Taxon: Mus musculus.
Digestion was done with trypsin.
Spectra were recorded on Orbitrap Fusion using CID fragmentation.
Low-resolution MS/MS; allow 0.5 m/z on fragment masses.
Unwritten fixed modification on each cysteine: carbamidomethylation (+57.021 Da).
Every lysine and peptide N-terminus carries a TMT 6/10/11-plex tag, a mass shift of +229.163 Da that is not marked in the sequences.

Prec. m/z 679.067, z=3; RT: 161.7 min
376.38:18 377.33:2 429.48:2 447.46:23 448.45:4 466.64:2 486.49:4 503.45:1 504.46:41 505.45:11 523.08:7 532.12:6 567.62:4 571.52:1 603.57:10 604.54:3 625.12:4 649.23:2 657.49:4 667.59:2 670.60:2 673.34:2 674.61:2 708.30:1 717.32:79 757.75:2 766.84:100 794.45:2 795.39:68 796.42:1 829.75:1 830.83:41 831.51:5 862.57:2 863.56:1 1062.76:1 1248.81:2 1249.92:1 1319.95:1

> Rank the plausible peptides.
LEVYQSIADLAVGAK
Confidence: 99%

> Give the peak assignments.
376.38 [y1], 447.46 [y2], 504.46 [y3], 603.57 [y4], 571.52 [b3], 862.57 [b5], 1062.76 [b7], 532.12 [b7++], 567.62 [b8++], 1248.81 [b9], 625.12 [b9++], 717.32 [b11++], 766.84 [b12++], 795.39 [b13++], 830.83 [b14++], 429.48 [y2-H2O], 486.49 [y3-H2O], 657.49 [y5-NH3], 523.08 [b7-H2O++], 757.75 [b12-H2O++], 673.34 [prec-H2O+++], 377.33 [y1 13C], 448.45 [y2 13C], 505.45 [y3 13C], 604.54 [y4 13C], 1249.92 [b9 13C]

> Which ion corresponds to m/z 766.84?
At m/z 766.84 the ion is b12++, which denotes the first 12 residues (LEVYQSIADLAV), charge 2+.